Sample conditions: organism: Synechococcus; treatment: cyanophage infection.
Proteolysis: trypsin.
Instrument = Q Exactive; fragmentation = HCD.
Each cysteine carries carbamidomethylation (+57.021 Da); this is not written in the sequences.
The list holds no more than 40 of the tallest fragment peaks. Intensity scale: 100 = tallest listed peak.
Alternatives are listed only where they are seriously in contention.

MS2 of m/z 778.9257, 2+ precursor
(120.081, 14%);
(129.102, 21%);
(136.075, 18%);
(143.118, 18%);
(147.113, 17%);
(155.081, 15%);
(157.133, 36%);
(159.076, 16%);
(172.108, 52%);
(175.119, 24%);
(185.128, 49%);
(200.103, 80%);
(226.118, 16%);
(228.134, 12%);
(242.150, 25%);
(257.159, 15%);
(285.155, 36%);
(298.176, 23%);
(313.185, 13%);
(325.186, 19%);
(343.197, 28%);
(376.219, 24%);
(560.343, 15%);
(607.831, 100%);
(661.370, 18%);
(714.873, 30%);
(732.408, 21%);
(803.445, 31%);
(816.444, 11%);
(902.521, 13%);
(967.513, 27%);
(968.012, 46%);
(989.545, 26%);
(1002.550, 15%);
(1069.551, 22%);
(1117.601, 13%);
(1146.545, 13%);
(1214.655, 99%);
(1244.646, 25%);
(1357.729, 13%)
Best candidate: ALGTPGASVAAGVNLMK
Chance of being right: 99%
PTMs: none; Precursor mass error: -1.5 ppm; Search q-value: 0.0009; Peptide ends: one end was not made by the enzyme; Stretches of unproven order: A1-L2, G6-A7, S8-V9, G12-M16
Assigned peaks: 147.113 -> y1 +K; 661.370 -> y6; 732.408 -> y7 +A; 803.445 -> y8 +A; 989.545 -> y10 +SV; 1117.601 -> y12 +GA; 1214.655 -> y13 +P; 607.831 -> y13++; 185.128 -> b2 +AL; 242.150 -> b3 +G; 343.197 -> b4 +T; 129.102 -> y1-H2O; 325.186 -> b4-H2O; 157.133 -> a2; 155.081 -> internal PG; 159.076 -> internal GT; 200.103 -> internal AAG; 226.118 -> internal PGA; 228.134 -> internal NL